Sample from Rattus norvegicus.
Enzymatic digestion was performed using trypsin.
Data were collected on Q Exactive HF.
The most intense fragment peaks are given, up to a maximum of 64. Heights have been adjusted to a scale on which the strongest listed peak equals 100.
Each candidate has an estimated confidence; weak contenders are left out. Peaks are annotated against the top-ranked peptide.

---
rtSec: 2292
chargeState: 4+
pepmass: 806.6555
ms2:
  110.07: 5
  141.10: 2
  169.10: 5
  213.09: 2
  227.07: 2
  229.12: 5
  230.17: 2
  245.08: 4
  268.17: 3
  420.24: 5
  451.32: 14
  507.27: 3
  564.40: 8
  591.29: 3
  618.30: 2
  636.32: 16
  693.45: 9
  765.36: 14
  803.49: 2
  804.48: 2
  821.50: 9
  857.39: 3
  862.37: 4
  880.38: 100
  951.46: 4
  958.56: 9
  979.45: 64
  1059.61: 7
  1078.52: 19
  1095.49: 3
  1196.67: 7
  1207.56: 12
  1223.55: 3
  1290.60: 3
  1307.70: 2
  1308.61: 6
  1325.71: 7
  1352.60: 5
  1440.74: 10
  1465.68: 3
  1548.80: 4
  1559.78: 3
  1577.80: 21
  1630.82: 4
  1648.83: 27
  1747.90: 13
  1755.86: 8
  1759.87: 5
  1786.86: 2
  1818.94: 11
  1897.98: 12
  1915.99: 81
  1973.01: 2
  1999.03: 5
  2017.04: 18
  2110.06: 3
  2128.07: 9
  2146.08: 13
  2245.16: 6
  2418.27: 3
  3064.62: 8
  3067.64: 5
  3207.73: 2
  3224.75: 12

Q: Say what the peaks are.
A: 451.32 is y1; 564.40 is y2; 693.45 is y3; 821.50 is y4; 958.56 is y5; 1059.61 is y6; 1196.67 is y7; 1325.71 is y8; 1440.74 is y9; 1577.80 is y10; 1648.83 is y11; 1747.90 is y12; 1818.94 is y13; 1915.99 is y14; 2017.04 is y15; 2146.08 is y16; 2245.16 is y17; 420.24 is b1; 507.27 is b2; 636.32 is b3; 765.36 is b4; 880.38 is b5; 979.45 is b6; 1078.52 is b7; 1207.56 is b8; 1308.61 is b9; 803.49 is y4-H2O; 804.48 is y4-NH3; 1307.70 is y8-H2O; 1559.78 is y10-H2O; 1630.82 is y11-H2O; 1897.98 is y14-H2O; 1999.03 is y15-H2O; 2128.07 is y16-H2O; 618.30 is b3-H2O; 862.37 is b5-H2O; 1290.60 is b9-H2O; 951.46 is a6; 141.10 is internal PA-CO; 169.10 is internal PA; 227.07 is internal ED-H2O; 229.12 is internal VE; 245.08 is internal ED; 268.17 is internal PAV; 591.29 is internal PAVAHD; 110.07 is Imm-H

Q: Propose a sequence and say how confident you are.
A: {"[TMTpro]-DSEEDVVETPAVAHDEHTHQEIK[TMTpro]": 0.99}

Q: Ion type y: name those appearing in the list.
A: y1, y2, y3, y4, y5, y6, y7, y8, y9, y10, y11, y12, y13, y14, y15, y16 and y17.